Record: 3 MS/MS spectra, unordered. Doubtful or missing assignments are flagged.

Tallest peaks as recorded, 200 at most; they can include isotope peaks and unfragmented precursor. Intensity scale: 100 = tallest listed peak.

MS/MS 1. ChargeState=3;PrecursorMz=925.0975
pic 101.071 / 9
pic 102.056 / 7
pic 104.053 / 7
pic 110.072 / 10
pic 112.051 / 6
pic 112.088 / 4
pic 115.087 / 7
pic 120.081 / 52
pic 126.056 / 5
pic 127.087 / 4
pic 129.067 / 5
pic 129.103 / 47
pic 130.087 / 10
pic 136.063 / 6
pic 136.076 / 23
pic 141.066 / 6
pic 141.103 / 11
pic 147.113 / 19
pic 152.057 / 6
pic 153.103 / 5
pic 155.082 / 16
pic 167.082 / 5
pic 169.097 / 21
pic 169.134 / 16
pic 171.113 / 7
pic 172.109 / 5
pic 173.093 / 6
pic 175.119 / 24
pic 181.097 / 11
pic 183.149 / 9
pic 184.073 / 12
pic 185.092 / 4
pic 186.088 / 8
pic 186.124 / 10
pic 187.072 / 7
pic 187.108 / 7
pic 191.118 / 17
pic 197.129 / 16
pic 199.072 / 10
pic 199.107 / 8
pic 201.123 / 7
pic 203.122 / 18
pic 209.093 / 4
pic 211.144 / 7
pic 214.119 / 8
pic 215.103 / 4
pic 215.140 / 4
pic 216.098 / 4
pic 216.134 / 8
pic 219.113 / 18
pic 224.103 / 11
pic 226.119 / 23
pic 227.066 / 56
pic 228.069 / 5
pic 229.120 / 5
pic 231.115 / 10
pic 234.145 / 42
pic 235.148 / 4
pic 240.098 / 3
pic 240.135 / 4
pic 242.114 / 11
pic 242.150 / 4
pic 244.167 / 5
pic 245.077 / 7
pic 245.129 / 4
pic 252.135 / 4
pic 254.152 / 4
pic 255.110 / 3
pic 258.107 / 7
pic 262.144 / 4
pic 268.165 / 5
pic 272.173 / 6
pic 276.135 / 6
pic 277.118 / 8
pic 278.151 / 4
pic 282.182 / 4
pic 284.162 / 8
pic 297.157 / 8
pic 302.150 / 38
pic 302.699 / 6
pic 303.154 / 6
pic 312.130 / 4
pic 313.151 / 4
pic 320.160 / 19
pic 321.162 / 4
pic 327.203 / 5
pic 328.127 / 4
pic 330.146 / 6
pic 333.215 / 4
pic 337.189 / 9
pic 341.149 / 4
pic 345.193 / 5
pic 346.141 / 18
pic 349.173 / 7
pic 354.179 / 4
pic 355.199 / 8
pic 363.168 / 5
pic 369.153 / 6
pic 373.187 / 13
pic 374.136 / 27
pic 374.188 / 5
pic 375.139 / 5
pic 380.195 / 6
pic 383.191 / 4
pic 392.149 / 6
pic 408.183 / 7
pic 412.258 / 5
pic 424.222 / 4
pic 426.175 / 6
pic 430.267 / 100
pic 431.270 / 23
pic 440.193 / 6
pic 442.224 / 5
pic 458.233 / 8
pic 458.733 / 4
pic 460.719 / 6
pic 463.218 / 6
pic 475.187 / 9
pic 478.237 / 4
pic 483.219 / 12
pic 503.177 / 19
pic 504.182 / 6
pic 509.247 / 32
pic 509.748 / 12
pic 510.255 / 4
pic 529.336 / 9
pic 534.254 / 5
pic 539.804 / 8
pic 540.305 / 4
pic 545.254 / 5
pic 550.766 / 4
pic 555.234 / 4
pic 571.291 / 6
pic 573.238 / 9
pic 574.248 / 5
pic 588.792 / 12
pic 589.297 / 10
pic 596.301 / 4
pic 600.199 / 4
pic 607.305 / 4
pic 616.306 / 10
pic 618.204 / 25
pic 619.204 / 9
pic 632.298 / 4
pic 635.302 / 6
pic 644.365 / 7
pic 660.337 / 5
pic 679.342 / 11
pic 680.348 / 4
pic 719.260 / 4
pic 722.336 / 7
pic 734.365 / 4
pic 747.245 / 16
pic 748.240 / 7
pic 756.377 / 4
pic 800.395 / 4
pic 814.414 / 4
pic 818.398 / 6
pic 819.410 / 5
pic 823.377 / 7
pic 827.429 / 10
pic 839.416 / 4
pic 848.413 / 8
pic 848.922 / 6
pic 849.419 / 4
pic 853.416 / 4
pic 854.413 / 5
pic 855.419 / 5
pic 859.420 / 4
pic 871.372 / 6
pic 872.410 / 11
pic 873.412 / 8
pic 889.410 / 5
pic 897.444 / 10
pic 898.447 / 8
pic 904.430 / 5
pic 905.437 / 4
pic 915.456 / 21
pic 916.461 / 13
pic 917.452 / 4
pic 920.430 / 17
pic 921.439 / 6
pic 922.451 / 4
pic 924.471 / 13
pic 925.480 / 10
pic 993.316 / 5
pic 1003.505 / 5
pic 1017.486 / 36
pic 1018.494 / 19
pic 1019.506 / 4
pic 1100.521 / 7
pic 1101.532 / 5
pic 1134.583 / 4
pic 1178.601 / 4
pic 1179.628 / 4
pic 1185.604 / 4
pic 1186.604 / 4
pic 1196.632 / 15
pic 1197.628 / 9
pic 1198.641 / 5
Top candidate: AFTAPGSLSFPGAAGELT[+79.9663]PPTSTANSDK isolated at M+1 (medium); alternatively AFTAPGSLS[+79.9663]FPGAAGELTPPTSTANSDK isolated at M+1 (very low); alternatively AFTAPGS[+79.9663]LSFPGAAGELTPPTSTANSDK isolated at M+1 (very low)
Taxon: Neurospora crassa
Observed mass: 2772.271 Da (M+1 peak)
Identified fragments for the first candidate:
147.113: y1
262.144: y2
349.173: y3
463.218: y4
534.254: y5
635.302: y6
722.336: y7
823.377: y8
920.430: y9
460.719: y9^2+
1017.486: y10
509.247: y10^2+
219.113: b2
320.160: b3
632.298: b7
129.103: y1-18
130.087: y1-17
1100.521: y11-98
550.766: y11-98^2+
607.305: y12-98^2+
848.413: y18-98^2+
302.150: b3-18
373.187: b4-18
814.414: b9-18
191.118: a2
224.103: int PGS-18
226.119: int APG
240.098: int AGE-18
242.114: int PGS
258.107: int AGE
297.157: int PGAA
313.151: int APGS
354.179: int PGAAG
355.199: int PGSL
383.191: int PPTS
483.219: int PGAAGE
589.297: int PGSLSF
102.056: immonium E
120.081: immonium F
303.154: b3-18 M+1
321.162: b3 M+1
374.188: b4-18 M+1
509.748: y10^2+ M+1
848.922: y18-98^2+ M+1
849.419: y18-98^2+ M+2
921.439: y9 M+1
1018.494: y10 M+1
1019.506: y10 M+2
1101.532: y11-98 M+1

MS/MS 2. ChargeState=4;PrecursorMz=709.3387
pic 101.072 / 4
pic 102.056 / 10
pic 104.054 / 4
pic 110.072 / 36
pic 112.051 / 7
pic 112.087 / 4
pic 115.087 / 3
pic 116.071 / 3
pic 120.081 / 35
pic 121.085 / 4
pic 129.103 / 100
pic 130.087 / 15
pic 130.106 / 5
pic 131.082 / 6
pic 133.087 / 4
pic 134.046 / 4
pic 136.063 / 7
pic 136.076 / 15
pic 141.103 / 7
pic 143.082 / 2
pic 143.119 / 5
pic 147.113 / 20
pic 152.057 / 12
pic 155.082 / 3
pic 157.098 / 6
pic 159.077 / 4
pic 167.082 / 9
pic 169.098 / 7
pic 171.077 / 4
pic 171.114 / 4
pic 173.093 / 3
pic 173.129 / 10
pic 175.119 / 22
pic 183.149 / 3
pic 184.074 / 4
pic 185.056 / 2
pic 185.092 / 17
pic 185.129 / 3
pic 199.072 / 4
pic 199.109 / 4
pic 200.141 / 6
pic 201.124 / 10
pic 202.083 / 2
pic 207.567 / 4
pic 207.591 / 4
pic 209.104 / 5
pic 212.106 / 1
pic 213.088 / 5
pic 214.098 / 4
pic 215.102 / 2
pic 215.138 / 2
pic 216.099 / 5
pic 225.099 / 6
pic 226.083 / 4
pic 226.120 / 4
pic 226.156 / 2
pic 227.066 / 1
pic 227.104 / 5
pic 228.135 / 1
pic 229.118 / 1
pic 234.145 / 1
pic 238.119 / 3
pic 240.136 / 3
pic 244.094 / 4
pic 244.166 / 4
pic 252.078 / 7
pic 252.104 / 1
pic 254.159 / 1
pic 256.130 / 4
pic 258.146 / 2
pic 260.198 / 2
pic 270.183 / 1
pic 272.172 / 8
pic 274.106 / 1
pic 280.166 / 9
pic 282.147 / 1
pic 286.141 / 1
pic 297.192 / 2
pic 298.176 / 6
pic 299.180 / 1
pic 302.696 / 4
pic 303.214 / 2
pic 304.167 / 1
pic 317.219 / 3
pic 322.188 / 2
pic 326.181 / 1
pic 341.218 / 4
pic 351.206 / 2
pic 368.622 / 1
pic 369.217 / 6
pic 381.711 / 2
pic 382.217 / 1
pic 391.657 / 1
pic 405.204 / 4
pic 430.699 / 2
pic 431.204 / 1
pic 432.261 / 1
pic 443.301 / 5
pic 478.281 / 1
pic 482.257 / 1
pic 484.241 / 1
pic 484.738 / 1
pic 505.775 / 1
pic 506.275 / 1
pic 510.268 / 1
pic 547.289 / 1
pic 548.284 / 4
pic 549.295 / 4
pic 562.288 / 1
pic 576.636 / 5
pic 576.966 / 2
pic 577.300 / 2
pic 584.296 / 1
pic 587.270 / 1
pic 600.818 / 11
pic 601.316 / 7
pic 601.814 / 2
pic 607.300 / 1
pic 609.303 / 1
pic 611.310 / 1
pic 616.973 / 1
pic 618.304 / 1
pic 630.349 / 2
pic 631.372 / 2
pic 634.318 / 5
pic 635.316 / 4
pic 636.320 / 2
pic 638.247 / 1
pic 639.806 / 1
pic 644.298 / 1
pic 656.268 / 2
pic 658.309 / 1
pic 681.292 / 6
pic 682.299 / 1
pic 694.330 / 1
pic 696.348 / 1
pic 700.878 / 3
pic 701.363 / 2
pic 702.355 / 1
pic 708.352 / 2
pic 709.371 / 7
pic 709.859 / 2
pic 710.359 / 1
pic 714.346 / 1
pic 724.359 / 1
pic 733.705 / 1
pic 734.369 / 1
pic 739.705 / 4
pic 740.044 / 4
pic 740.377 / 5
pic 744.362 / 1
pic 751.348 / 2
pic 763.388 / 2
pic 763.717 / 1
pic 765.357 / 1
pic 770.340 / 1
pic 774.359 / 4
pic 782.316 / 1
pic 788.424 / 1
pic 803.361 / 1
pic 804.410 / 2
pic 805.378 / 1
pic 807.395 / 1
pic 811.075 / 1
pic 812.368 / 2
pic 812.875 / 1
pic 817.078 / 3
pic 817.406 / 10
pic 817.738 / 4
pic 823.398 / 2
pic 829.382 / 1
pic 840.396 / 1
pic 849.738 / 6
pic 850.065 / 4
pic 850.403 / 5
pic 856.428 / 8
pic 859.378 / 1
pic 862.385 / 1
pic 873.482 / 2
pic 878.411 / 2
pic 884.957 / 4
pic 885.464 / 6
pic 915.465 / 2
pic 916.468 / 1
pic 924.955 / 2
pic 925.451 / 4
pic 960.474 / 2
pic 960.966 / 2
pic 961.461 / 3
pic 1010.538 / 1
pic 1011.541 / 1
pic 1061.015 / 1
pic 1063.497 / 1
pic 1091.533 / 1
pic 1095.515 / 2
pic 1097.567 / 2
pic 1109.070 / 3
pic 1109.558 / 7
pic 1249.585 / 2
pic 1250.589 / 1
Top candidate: SAKPEGGRDS[+79.9663]PALTADERPSTPSEGLK isolated at M+1 (very low)
Observed mass: 2833.326 Da (M+1 peak)
Identified fragments:
147.113: y1
260.198: y2
317.219: y3
630.349: y6
915.465: y9
600.818: y11^2+
744.362: y14^2+
884.957: y17^2+
774.359: y22^3+
849.738: y24^3+
159.077: b2
129.103: y1-18
130.087: y1-17
258.146: y5-18^2+
1095.515: y20-17^2+
609.303: b7-18
484.241: b10-98^2+
751.348: b15-17^2+
131.082: a2
102.056: immonium E
112.087: immonium R-17
130.106: y1-18 M+1
484.738: b10-98^2+ M+1
601.316: y11^2+ M+1
601.814: y11^2+ M+2
850.065: y24^3+ M+1
850.403: y24^3+ M+2
885.464: y17^2+ M+1
916.468: y9 M+1

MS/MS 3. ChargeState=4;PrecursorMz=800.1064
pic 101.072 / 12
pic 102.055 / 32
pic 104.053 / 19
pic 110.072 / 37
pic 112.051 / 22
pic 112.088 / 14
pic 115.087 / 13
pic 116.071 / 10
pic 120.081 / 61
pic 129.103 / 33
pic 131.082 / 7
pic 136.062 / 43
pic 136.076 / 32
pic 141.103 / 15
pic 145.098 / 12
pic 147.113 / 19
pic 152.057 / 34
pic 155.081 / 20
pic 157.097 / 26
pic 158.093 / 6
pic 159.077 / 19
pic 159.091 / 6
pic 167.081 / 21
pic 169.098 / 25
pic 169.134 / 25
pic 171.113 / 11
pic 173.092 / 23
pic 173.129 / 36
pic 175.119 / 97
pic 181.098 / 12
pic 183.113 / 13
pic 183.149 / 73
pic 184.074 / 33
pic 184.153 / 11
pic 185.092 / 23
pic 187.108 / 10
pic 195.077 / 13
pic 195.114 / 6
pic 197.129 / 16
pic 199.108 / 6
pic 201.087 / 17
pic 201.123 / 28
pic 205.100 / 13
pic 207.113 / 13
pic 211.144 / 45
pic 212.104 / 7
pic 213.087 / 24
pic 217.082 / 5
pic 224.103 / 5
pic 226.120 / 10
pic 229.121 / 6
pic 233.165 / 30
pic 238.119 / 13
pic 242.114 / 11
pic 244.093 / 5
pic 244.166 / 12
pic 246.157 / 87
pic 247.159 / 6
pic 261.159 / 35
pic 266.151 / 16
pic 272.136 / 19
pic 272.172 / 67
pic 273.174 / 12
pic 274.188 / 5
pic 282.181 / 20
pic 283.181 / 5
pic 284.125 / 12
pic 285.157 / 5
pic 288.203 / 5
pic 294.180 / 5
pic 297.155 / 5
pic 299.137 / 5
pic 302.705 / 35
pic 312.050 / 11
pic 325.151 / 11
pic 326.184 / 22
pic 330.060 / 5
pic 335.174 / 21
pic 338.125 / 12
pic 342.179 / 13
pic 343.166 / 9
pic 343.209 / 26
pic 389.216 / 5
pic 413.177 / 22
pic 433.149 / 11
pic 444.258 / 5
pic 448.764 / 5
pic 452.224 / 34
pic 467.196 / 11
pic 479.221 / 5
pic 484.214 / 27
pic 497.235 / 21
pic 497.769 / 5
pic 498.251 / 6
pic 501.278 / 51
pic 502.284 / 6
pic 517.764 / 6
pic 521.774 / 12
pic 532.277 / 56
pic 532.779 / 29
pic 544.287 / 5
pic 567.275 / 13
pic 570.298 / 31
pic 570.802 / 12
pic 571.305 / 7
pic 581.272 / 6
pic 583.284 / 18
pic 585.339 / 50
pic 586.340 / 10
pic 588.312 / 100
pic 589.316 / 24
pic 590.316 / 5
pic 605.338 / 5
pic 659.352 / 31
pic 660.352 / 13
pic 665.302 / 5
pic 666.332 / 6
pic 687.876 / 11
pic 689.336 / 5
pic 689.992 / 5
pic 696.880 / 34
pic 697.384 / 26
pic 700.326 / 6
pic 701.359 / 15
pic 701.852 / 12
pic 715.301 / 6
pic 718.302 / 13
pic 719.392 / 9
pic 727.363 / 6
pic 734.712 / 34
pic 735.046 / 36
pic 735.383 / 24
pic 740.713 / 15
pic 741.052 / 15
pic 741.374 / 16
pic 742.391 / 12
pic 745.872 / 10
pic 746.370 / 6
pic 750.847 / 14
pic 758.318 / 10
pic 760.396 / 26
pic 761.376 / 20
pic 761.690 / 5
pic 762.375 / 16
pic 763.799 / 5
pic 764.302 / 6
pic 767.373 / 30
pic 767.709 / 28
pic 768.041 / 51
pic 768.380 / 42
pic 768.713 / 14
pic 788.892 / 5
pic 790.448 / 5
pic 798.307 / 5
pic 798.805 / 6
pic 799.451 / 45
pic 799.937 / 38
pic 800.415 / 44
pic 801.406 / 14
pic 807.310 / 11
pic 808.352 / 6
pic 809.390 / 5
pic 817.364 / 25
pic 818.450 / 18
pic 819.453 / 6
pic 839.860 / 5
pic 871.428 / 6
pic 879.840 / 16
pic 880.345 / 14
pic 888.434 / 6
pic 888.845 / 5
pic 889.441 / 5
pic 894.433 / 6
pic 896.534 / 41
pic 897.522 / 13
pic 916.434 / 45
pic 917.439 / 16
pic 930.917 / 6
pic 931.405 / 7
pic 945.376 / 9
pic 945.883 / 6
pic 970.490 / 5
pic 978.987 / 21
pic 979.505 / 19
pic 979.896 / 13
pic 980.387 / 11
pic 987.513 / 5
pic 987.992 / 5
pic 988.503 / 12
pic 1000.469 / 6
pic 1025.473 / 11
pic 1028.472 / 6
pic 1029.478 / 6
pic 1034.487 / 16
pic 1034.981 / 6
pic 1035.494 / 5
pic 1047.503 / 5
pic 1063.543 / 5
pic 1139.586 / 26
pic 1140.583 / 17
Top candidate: IFPPAS[+79.9663]PVTENDADHDSYLSAETASGTPAR isolated at M+1 (low); alternatively IFPPASPVTENDADHDSYLS[+79.9663]AETASGTPAR isolated at M+1 (very low); alternatively IFPPAS[+79.9663]PVTEN[+0.9840]DADHDSYLSAETASGTPAR (very low); alternatively IFPPASPVTENDADHDS[+79.9663]YLSAETASGTPAR isolated at M+1 (very low)
Observed mass: 3196.396 Da (M+1 peak)
Identified fragments for the first candidate:
175.119: y1
246.157: y2
343.209: y3
444.258: y4
501.278: y5
588.312: y6
659.352: y7
760.396: y8
1047.503: y11
261.159: b2
158.093: y1-17
326.184: y3-17
570.298: y6-18
742.391: y8-18
233.165: a2
266.151: int PPA
342.179: int FPP
433.149: int PPAS[+79.9663]
102.055: immonium E
110.072: immonium H
112.088: immonium R-17
120.081: immonium F
136.076: immonium Y
247.159: y2 M+1
502.284: y5 M+1
571.305: y6-18 M+1
589.316: y6 M+1
590.316: y6 M+2
660.352: y7 M+1

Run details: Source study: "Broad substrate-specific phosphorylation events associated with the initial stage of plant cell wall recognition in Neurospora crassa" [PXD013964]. The sample derives from Neurospora crassa. Enzymatic digestion was performed using trypsin. The experiment used Q Exactive as its mass spectrometer.